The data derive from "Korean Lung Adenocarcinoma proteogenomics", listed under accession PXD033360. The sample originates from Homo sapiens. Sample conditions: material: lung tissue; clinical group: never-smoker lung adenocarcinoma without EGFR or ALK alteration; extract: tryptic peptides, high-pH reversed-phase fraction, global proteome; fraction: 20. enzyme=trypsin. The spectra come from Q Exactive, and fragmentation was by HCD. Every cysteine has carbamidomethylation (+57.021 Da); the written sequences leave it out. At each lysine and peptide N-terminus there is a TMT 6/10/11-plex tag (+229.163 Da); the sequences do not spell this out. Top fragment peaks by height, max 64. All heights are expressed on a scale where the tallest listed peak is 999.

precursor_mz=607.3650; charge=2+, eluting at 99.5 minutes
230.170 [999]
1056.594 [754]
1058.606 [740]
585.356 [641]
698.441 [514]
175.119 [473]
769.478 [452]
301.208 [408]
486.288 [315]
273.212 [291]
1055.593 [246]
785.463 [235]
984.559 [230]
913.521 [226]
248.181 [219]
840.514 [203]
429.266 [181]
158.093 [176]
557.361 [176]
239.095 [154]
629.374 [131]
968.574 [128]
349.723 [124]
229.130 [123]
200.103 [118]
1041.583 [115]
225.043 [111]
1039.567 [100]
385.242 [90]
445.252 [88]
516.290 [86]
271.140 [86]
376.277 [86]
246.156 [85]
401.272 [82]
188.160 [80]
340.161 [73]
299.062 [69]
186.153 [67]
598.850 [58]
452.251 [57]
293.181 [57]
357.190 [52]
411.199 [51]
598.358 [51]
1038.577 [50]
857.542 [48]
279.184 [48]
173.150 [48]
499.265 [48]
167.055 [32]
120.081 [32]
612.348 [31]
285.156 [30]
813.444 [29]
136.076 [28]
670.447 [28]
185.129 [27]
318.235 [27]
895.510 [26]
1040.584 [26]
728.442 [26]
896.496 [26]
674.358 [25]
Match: AQGVLAAQAR, 0.99
Modified residues: only the fixed ones; Theoretical neutral mass: 1212.7142 Da; Precursor mass error: +1.1 ppm; Backbone bonds with an ion: 9 of 9; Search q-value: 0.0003; Source protein: Laminin subunit beta-2 (LAMB2, P55268); Residues: 1721-1730; Order not shown by the fragments: none
Peaks accounted for:
230.170 [999] "cleaved tag"
1056.594 [754] "unassigned"
1058.606 [740] "unassigned"
585.356 [641] "b4"
698.441 [514] "b5"
175.119 [473] "y1"
769.478 [452] "b6"
301.208 [408] "b1"
486.288 [315] "b3"
273.212 [291] "a1"
1055.593 [246] "unassigned"
785.463 [235] "y8"
984.559 [230] "unassigned"
913.521 [226] "y9"
248.181 [219] "unassigned"
840.514 [203] "b7"
429.266 [181] "b2"
158.093 [176] "y1-NH3"
557.361 [176] "a4"
239.095 [154] "unassigned"
629.374 [131] "y6"
968.574 [128] "b8"
349.723 [124] "unassigned"
229.130 [123] "y2-NH3"
200.103 [118] "int. AQ"
1041.583 [115] "unassigned"
225.043 [111] "unassigned"
1039.567 [100] "unassigned"
385.242 [90] "unassigned"
445.252 [88] "y4"
516.290 [86] "y5"
271.140 [86] "int. AAQ"
376.277 [86] "unassigned"
246.156 [85] "y2"
401.272 [82] "a2"
188.160 [80] "unassigned"
340.161 [73] "unassigned"
299.062 [69] "unassigned"
186.153 [67] "unassigned"
598.850 [58] "p-NH3 2+"
452.251 [57] "unassigned"
293.181 [57] "unassigned"
357.190 [52] "y3-NH3"
411.199 [51] "unassigned"
598.358 [51] "p-H2O 2+"
1038.577 [50] "unassigned"
857.542 [48] "unassigned"
279.184 [48] "unassigned"
173.150 [48] "unassigned"
499.265 [48] "y5-NH3"
167.055 [32] "unassigned"
120.081 [32] "unassigned"
612.348 [31] "y6-NH3"
285.156 [30] "int. QGV"
813.444 [29] "unassigned"
136.076 [28] "unassigned"
670.447 [28] "a5"
185.129 [27] "int. LA"
318.235 [27] "unassigned"
895.510 [26] "unassigned"
1040.584 [26] "unassigned"
728.442 [26] "y7"
896.496 [26] "y9-NH3"
674.358 [25] "unassigned"